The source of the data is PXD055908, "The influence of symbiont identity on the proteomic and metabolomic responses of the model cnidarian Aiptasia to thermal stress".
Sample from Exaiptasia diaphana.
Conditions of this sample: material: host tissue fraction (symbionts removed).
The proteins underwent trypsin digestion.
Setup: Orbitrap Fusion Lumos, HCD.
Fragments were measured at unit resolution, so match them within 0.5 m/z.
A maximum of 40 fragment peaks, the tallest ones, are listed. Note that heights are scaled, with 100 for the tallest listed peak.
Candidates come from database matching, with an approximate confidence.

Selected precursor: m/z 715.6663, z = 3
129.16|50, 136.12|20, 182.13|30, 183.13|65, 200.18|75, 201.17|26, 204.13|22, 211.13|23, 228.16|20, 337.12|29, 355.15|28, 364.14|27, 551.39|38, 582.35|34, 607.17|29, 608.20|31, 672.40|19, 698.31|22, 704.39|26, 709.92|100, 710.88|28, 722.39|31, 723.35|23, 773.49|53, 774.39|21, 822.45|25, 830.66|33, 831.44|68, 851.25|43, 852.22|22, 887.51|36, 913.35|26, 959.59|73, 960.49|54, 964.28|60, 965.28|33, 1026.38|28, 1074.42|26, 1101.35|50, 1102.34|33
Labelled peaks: nothing assigned
Interpretation: no peptide assigned